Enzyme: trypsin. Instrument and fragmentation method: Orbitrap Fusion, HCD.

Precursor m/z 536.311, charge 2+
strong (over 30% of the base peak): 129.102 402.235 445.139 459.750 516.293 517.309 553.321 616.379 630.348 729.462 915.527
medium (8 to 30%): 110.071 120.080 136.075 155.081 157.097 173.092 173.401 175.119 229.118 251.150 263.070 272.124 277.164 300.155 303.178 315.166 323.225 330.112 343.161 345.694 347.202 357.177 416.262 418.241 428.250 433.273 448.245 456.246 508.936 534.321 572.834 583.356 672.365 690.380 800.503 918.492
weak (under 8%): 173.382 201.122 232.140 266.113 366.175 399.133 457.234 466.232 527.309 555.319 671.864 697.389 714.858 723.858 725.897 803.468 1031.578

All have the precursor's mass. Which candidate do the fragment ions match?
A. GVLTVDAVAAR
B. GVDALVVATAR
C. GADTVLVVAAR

It's B: GVDALVVATAR. Matched b and y fragment ions: 4 for A, 13 for B and 2 for C.

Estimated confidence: firm
Fragment matches: y6 (616.38) | y5 (517.31) | y9 (915.53) | y7 (729.46) | a2 (129.10) | b3 (272.12) | b4 (343.16) | y4 (418.24) | y8 (800.50) | b5 (456.25) | b2 (157.10) | y1 (175.12) | a5 (428.25) | a4 (315.17) | int(DAL) (300.16) | y3 (347.20) | parent-H2O++ (527.31) | b6 (555.32)